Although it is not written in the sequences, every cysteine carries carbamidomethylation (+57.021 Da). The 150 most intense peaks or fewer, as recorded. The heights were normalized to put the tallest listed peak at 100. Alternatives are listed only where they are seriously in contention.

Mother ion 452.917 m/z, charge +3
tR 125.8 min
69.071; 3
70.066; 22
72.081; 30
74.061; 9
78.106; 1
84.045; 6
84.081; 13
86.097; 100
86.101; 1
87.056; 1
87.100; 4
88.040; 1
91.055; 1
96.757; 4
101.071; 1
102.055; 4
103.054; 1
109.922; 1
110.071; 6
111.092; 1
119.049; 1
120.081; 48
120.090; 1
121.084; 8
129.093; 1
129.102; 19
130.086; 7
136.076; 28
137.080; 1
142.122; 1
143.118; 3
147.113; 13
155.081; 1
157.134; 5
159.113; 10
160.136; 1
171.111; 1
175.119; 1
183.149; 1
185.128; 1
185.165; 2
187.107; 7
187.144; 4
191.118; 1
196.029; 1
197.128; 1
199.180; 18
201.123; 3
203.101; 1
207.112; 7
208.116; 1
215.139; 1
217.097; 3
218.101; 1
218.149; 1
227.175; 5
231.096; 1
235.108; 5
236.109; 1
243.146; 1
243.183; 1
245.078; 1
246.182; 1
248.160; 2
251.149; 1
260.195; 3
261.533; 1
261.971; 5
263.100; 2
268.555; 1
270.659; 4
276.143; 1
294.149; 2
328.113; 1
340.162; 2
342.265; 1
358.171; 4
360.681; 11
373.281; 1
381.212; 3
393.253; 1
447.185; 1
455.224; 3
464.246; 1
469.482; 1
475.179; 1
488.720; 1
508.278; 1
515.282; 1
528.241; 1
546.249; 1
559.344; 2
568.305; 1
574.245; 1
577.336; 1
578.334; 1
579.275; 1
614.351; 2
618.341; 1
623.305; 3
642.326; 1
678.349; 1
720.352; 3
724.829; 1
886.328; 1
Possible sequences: {"NKDPITEADIIK": 0.99}
PTMs: none; Monoisotopic mass: 1355.7296 Da; Share of listed intensity explained: 44%; Bonds covered: 8 of 11; From protein: Lipoxygenase domain-containing protein (TRIADDRAFT_50085, B3RT70); Measured neutral mass: 1355.729 Da; Residues whose order the peaks leave open: N1-K2, T6-E7, A8-D9
Identified fragments: L/I immonium at 86.097, P immonium at 70.066, y1-H2O at 129.102, y1 at 147.113, K-NH3 immonium at 84.081, y1 2+ at 74.061, y1-NH3 at 130.086, E-H2O immonium at 84.045, L/I immonium isotope at 87.100, y3 2+ at 187.144, b3 at 358.171, E immonium at 102.055, b4 at 455.224, y2 at 260.195, b3-H2O at 340.162, y5 at 559.344, a1 at 87.056, D immonium at 88.040, y3 at 373.281, b5 at 568.305, b2 at 243.146, b5-NH3 2+ at 276.143

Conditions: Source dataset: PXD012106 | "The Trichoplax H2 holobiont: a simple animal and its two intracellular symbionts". Organism(s): Trichoplax sp. H2. Sample conditions: material: whole animals. The sample was digested using trypsin. MS2 spectra: HCD, acquired on Q Exactive.